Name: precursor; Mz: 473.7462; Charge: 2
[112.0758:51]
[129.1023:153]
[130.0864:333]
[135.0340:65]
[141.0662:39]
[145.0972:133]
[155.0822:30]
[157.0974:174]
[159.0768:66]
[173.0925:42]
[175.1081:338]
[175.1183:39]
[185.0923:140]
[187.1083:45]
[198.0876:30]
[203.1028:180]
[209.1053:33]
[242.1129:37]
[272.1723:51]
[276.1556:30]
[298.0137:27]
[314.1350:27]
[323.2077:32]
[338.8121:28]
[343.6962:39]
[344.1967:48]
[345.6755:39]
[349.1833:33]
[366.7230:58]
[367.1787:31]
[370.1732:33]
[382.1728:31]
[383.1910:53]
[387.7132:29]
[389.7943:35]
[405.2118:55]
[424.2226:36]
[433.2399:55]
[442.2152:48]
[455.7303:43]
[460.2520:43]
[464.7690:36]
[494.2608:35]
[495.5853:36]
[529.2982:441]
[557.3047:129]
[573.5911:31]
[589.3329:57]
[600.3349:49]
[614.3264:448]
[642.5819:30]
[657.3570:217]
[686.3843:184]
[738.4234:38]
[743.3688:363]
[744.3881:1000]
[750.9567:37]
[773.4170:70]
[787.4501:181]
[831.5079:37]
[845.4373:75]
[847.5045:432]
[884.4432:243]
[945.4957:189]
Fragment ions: 276.1556 y2, 529.2982 y5, 600.3349 y6, 657.3570 y7, 744.3881 y8, 845.4373 y9, 203.1028 b2, 129.1023 y1-H2O, 130.0864 y1-NH3, 185.0923 b2-H2O, 175.1081 a2, 383.1910 int(PGVE)
Peptide matches:
* TTSGAPGVEK (99%)
Modified residues: none
Elemental formula: C39H67N11O16
Theoretical neutral mass: 945.4767 Da
Precursor mass error: +1.2 ppm
Cleavages seen: 6 of 9
Protein: Ral GTPase-activating protein subunit alpha-2 (RALGAPA2, Q2PPJ7)
Position in protein: 715-724
Organism: Homo sapiens
Measured neutral mass: 945.478 Da
Order not fixed by the main ion series: P6-V8, E9-K10

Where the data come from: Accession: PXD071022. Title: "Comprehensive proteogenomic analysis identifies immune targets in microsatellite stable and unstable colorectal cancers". Sample source (organism): Homo sapiens. Sample conditions: material: primary tumor tissue (colon); clinical group: colorectal adenocarcinoma; extract: HLA class I peptides (W6/32 immunoprecipitation). These are peptides measured without any protease digest. Instrument used: Orbitrap Ascend.